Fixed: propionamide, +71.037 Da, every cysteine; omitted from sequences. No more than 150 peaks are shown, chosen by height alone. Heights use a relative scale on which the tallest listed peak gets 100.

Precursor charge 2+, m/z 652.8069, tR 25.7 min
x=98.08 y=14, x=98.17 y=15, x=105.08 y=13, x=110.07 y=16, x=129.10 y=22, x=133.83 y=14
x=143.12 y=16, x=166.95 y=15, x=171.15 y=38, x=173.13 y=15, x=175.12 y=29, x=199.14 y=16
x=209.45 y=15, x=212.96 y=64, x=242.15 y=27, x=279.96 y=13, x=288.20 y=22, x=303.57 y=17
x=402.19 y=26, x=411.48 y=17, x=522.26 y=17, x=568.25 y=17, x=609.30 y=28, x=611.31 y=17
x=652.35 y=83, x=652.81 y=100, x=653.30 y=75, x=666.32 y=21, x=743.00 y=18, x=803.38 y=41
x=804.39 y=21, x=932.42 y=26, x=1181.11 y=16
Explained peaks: y1 +R (175.12), y4 +PYS (522.26), y5 +S (609.30), y6 +G (666.32), y7 +H (803.38), y7^2 (402.19), y8 +E (932.42), b3 +GLA (242.15), a2 (143.12), precursor^2 (652.81), immonium H (110.07)
Sequence: GLAMEHGSPYSR - near certain, 99%
Mods: none; Share of listed intensity explained: 38%; Cleavages seen: 7 of 11; Protein: Plasmalemma vesicle associated protein (PLVAP, Q3ZC85); Precursor neutral mass: 1303.599 Da

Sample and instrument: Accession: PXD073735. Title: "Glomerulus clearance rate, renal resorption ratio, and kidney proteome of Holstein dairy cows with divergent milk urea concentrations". The sample was prepared from Bos taurus. Recorded for this sample: strain: German Holstein; material: kidney cortex and medulla; medium: total mixed ration, 15% crude protein. Cleaved with trypsin. Analysis was carried out on Q Exactive HF.